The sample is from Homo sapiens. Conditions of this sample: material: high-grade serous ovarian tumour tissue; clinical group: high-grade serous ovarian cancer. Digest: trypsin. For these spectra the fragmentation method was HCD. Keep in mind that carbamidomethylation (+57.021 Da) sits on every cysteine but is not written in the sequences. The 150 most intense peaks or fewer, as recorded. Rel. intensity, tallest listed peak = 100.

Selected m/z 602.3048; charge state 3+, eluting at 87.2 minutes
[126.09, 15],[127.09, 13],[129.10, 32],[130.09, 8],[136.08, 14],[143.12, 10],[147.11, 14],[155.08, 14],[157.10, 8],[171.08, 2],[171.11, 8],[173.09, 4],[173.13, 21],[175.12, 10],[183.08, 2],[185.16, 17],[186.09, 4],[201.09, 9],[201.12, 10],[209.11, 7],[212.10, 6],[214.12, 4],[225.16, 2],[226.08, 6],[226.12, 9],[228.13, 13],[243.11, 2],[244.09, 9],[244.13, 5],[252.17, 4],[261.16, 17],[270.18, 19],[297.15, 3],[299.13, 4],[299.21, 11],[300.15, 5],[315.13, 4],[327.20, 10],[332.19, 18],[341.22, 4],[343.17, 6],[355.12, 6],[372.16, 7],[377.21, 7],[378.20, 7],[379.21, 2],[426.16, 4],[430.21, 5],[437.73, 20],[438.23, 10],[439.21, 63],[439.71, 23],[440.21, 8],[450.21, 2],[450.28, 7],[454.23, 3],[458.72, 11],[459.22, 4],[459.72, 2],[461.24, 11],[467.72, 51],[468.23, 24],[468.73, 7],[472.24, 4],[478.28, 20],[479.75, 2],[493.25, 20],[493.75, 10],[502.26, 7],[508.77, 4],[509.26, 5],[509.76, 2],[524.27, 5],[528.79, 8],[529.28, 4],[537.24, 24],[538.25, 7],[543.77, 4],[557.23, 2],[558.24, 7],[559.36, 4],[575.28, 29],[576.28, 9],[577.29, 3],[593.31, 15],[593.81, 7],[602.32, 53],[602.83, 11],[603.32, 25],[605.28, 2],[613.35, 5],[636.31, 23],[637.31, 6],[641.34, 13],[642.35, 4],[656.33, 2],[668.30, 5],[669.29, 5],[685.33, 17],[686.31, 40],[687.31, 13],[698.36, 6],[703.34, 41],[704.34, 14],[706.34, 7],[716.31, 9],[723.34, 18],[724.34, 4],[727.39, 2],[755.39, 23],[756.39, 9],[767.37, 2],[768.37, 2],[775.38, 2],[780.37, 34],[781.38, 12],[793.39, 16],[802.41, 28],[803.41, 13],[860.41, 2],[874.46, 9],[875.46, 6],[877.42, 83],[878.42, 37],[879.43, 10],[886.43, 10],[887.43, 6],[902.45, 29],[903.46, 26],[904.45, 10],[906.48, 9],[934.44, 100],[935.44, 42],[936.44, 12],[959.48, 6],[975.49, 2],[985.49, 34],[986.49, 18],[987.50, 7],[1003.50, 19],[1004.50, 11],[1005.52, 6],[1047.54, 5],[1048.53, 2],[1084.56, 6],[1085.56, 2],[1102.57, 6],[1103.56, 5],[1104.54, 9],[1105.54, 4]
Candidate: [Acetyl]-VKAHYGGFTVQNEANK
Confidence: 99%
Other candidates: none close
Modifications: acetylation on the N-terminus
Monoisotopic mass: 1803.8904 Da
Error: +1.2 ppm
Intensity explained: 37%
Protein's organism: Homo sapiens
Order taken from the database: V1-K2
What each peak is:
y1-H2O 129.10
y1-NH3 130.09
imm Y 136.08
y1 147.11
b3++ 171.11
y2-NH3 244.13
b2-H2O 252.17
y2 261.16
b2 270.18
int(NEA) 315.13
y3 332.19
b3 341.22
y6-H2O++ 343.17
b7++ 378.20
a4 450.28
y4 461.24
b4 478.28
b9-H2O++ 493.25
b9-H2O++ isotope 493.75
b9++ 502.26
y5 575.28
y5 isotope 576.28
y5 2nd isotope 577.29
a5 613.35
b5 641.34
b5 isotope 642.35
y6-H2O 685.33
y6-NH3 686.31
b6 698.36
y6 703.34
y6 isotope 704.34
a7 727.39
b7 755.39
b7 isotope 756.39
y14++ 768.37
y7 802.41
y7 isotope 803.41
a8 874.46
a8 isotope 875.46
y8-NH3 886.43
y8-NH3 isotope 887.43
b8 902.45
b8 isotope 903.46
b9-H2O 985.49
b9-H2O isotope 986.49
b9-H2O 2nd isotope 987.50
b9 1003.50
b9 isotope 1004.50
b10-H2O 1084.56
b10-H2O isotope 1085.56
b10 1102.57
b10 isotope 1103.56